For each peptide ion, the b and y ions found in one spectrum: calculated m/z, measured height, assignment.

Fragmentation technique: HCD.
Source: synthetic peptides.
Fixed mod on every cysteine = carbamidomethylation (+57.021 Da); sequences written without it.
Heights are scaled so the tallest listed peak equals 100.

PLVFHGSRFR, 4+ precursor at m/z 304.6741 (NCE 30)
175.119/20 y1+
211.144/29 b2+
253.805/17 y6+++
283.164/4 y4++
302.828/5 y7+++
310.213/9 b3+
311.675/57 y5++
322.187/10 y2+
335.851/1 y8+++
380.204/80 y6++
453.738/100 y7++
503.272/40 y8++
565.320/2 y4+
622.342/16 y5+
759.401/3 y6+

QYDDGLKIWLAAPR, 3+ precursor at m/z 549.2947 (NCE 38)
175.119/13 y1+
272.172/30 y2+
292.129/2 b2+
343.209/21 y3+
357.208/1 y6++
407.156/1 b3+
414.246/100 y4+
477.798/4 y8++
527.330/77 y5+
562.851/2 y10++
620.364/2 y11++
652.338/2 b11++
677.878/3 y12++
692.289/2 b6+
713.409/79 y6+
826.493/33 y7+
954.588/9 y8+

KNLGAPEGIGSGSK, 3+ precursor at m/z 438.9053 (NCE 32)
147.113/11 y1+
234.145/10 y2+
243.145/5 b2+
274.656/2 y6++
291.166/17 y3+
355.695/1 b7++
356.229/2 b3+
378.198/14 y4+
413.251/7 b4+
416.214/17 y9++
435.220/93 y5+
484.288/100 b5+
548.304/12 y6+
581.341/2 b6+
605.325/61 y7+
710.383/4 b7+
734.368/18 y8+
767.405/21 b8+
831.421/3 y9+

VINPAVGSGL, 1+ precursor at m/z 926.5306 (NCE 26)
213.160/2 b2+
327.203/16 b3+
424.255/7 b4+
432.245/10 y5+
495.293/39 b5+
503.282/1 y6+
594.361/60 b6+
600.335/100 y7+
651.382/13 b7+
714.378/23 y8+
738.414/14 b8+
795.436/7 b9+

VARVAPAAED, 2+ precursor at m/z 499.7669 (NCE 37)
134.045/44 y1+
171.113/3 b2+
249.163/3 b5++
263.087/7 y2+
297.690/26 b6++
327.214/15 b3+
333.208/10 b7++
334.124/2 y3+
368.727/7 b8++
426.282/8 b4+
497.319/43 b5+
502.214/6 y5+
594.372/4 b6+
665.409/95 b7+
736.446/100 b8+
828.421/1 y8+
865.489/8 b9+
899.458/1 y9+